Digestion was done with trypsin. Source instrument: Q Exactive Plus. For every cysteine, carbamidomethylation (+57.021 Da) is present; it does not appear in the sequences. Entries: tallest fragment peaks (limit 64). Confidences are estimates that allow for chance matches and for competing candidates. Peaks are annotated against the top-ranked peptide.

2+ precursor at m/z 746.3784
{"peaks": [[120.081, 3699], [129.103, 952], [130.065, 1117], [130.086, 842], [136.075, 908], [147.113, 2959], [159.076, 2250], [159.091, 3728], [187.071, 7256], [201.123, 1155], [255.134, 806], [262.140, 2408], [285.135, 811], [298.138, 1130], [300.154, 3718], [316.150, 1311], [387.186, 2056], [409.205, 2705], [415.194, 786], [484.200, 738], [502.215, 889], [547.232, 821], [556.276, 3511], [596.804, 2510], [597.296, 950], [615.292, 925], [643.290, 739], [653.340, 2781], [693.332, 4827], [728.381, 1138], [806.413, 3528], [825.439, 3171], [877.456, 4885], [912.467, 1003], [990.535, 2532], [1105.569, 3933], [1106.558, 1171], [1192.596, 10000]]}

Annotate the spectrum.
147.113 is y1 +K, 262.140 is y2 +D, 409.205 is y3 +F, 556.276 is y4 +F, 693.332 is y5 +H, 806.413 is y6 +I, 877.456 is y7 +A, 990.535 is y8 +L, 1105.569 is y9 +D, 1192.596 is y10 +S, 596.804 is y10^2, 653.340 is y11^2 +L, 187.071 is b2 +DA, 300.154 is b3 +L, 387.186 is b4 +S, 502.215 is b5 +D, 615.292 is b6 +L, 129.103 is y1-H2O, 130.086 is y1-NH3, 484.200 is b5-H2O, 597.296 is b6-H2O, 159.076 is a2, 201.123 is LS internal, 285.135 is HF internal, 298.138 is LSD-H2O internal, 316.150 is LSD internal, 547.232 is HFFD internal, 120.081 is imm F

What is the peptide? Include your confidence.
DALSDLAIHFFDK
Certainty: 99%

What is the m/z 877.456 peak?
You are looking at y7 at m/z 877.456, which corresponds to the last 7 residues (AIHFFDK), charge 1+.